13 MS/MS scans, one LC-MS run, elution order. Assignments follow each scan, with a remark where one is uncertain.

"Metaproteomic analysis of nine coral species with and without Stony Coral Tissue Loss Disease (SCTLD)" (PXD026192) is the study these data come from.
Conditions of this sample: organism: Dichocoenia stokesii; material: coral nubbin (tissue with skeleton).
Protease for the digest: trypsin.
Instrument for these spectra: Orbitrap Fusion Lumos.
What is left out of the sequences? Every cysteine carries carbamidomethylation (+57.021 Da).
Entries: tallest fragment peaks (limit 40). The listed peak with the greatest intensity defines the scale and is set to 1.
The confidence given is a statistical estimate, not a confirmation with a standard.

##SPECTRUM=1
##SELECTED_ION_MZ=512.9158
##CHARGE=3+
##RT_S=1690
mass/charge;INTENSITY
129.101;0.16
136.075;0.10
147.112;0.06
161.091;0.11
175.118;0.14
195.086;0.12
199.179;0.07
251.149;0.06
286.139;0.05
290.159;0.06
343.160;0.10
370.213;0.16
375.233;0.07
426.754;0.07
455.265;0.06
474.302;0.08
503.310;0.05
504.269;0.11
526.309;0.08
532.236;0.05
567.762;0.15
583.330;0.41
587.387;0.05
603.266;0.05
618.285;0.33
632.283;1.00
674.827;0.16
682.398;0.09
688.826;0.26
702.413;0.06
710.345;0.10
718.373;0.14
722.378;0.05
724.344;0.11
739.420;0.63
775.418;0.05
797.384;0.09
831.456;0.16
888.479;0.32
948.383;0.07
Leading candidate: no peptide assigned

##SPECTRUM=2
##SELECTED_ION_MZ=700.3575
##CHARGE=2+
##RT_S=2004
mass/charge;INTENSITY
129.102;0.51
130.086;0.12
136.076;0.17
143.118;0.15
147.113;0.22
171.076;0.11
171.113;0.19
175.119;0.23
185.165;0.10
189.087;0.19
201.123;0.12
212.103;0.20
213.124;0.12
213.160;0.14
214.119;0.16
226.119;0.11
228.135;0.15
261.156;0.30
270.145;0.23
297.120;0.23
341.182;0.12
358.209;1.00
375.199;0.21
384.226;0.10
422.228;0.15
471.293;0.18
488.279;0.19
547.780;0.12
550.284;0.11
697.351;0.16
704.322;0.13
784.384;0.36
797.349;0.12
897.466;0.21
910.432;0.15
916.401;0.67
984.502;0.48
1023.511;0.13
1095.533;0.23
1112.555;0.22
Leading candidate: TSVQSLSFQSSTK
Certainty: near certain
Precursor error: +1.0 ppm | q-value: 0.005
Fragment assignments: 147.11: y1 | 422.23: y4 | 550.28: y5 | 697.35: y6 | 784.38: y7 | 897.47: y8 | 984.50: y9 | 1112.56: y10 | 189.09: b2 | 129.10: y1-18 | 130.09: y1-17 | 1095.53: y10-17 | 547.78: y10-18^2 | 171.08: b2-18 | 270.15: b3-18

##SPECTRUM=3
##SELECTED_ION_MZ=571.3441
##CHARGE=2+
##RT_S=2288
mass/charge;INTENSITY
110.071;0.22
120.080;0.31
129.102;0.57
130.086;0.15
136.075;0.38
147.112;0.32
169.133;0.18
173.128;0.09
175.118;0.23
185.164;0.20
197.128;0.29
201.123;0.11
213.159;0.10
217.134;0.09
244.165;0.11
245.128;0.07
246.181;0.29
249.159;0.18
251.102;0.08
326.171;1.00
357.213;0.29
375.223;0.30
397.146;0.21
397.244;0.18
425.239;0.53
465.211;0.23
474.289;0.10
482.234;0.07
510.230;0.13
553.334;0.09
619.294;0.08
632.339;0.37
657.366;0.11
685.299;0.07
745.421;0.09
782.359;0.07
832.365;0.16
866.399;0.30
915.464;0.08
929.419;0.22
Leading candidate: none found

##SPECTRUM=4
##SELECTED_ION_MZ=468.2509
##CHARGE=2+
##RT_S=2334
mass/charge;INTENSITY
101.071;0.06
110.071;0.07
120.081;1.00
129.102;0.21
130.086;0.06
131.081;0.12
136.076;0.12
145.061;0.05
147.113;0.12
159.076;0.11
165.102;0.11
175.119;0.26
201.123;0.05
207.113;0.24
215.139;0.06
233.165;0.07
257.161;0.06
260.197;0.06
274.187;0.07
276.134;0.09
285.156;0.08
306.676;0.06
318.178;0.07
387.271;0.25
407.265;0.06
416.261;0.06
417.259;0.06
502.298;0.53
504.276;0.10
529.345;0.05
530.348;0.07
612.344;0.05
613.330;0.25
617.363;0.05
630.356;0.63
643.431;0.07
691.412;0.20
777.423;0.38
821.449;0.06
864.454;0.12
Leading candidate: ASFQDLVR
Certainty: near certain
Precursor error: +0.0 ppm | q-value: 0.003
Fragment assignments: 175.12: y1 | 274.19: y2 | 387.27: y3 | 502.30: y4 | 630.36: y5 | 777.42: y6 | 864.45: y7 | 159.08: b2 | 257.16: y2-17 | 612.34: y5-18 | 613.33: y5-17 | 306.68: y5-18^2 | 131.08: a2 | 276.13: int. FQ | 101.07: immonium Q | 120.08: immonium F

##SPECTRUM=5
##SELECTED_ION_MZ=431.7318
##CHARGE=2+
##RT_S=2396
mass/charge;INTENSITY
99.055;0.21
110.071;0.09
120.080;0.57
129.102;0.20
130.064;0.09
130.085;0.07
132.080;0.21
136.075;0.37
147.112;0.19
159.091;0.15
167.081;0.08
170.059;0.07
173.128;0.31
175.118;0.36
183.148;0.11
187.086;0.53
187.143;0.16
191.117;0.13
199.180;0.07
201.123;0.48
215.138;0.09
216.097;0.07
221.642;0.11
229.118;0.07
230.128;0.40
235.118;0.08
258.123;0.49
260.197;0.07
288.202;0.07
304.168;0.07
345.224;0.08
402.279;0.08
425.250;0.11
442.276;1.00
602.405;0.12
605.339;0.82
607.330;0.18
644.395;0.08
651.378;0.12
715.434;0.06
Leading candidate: AWYPLGR
Certainty: likely
Fragment assignments: 175.12: y1 | 345.22: y3 | 442.28: y4 | 221.64: y4^2 | 605.34: y5 | 258.12: b2 | 425.25: y4-17 | 230.13: a2 | 136.08: immonium Y | 159.09: immonium W

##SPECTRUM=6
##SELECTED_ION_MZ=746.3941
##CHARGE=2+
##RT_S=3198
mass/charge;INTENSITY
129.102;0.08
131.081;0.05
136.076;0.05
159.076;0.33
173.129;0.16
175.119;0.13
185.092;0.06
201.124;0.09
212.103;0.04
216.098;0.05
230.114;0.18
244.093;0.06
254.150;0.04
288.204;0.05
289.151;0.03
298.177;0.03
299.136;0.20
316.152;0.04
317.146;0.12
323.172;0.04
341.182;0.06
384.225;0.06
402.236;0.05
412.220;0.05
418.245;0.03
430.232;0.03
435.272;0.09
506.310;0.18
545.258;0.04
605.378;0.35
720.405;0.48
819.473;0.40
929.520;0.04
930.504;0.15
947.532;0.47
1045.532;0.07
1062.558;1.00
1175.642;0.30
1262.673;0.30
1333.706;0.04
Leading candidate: SAASLPNLSKASSMK
Certainty: very likely
Precursor error: -1.8 ppm | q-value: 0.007
Fragment assignments: 1062.56: y10 | 1175.64: y11 | 1262.67: y12 | 1333.71: y13 | 159.08: b2 | 230.11: b3 | 317.15: b4 | 430.23: b5 | 129.10: y1-18 | 1045.53: y10-17 | 212.10: b3-18 | 299.14: b4-18 | 412.22: b5-18 | 131.08: a2 | 289.15: a4 | 402.24: a5 | 173.13: int. SL-28 | 201.12: int. SL | 298.18: int. SLP

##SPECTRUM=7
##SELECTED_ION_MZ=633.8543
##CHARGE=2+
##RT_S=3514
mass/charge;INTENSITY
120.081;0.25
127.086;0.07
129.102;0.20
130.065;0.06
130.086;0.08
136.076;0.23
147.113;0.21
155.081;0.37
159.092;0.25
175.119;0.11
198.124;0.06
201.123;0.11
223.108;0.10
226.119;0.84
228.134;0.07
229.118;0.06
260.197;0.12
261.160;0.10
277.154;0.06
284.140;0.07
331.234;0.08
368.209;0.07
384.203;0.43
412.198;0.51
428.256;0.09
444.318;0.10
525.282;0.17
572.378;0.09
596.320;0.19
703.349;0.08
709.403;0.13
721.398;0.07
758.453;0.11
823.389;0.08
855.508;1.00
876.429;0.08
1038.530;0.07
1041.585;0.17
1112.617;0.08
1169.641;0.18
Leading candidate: no confident match

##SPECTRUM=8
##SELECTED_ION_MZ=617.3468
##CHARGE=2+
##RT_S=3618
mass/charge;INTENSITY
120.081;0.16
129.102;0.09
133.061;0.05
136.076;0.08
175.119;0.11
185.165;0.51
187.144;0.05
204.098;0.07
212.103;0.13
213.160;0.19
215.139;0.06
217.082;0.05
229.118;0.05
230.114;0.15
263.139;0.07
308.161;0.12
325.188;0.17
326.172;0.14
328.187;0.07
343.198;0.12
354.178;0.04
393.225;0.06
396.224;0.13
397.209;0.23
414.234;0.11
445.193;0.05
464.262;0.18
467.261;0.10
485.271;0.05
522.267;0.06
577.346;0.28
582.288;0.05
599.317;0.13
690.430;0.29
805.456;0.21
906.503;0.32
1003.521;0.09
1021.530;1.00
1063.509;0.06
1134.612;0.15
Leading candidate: none found

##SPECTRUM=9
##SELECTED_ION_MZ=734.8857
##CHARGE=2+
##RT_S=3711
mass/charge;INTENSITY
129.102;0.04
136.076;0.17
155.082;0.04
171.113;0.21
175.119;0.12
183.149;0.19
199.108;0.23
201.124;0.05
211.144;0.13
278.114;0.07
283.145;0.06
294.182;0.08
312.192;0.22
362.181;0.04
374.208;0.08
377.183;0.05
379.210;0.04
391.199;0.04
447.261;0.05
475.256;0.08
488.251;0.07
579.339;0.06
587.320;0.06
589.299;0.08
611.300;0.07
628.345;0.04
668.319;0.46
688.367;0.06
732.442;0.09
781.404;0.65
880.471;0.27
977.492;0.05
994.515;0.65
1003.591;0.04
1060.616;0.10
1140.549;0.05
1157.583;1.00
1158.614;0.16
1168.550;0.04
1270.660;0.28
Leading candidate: no confident match

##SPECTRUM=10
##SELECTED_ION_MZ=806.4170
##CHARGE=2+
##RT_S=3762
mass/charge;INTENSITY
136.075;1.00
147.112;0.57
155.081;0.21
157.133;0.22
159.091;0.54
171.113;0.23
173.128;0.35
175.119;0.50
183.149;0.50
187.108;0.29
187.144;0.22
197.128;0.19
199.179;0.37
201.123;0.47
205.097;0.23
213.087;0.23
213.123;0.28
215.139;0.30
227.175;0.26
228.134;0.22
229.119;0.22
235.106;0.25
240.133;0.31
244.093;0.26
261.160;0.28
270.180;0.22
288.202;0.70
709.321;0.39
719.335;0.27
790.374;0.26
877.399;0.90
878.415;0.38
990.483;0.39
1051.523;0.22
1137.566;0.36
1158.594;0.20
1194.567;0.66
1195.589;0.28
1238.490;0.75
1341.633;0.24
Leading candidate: no peptide assigned

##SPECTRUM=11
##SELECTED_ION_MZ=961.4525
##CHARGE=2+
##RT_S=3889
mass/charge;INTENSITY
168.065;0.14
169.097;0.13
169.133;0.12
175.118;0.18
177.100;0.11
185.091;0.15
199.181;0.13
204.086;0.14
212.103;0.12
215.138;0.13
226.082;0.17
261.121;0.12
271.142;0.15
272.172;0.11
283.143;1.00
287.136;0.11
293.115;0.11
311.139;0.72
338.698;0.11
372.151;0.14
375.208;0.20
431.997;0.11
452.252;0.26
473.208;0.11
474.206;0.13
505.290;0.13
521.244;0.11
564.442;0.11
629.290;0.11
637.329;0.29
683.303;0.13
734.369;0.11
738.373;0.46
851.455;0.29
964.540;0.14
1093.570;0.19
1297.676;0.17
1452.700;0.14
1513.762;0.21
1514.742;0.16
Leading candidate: no peptide assigned

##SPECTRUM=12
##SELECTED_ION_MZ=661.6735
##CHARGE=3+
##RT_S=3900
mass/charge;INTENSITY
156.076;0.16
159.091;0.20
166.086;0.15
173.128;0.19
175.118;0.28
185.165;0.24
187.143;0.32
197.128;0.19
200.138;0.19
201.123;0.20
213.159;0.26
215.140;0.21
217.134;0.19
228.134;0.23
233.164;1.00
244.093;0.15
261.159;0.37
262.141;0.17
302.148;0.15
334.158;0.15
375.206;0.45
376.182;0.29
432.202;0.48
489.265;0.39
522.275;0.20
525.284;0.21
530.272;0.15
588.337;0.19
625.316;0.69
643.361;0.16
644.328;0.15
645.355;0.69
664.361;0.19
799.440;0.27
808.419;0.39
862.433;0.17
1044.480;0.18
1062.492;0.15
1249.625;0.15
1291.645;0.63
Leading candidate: unknown

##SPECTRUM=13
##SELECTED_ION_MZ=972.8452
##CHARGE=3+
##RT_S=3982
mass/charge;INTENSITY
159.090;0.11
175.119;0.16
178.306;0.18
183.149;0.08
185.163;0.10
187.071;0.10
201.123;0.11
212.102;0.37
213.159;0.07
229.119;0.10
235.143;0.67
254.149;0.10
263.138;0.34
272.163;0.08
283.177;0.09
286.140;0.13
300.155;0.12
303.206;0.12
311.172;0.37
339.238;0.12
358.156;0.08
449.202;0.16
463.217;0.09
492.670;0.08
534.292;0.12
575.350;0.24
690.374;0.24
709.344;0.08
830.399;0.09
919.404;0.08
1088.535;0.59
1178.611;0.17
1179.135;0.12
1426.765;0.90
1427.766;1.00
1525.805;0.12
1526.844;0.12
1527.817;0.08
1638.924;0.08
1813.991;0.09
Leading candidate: unknown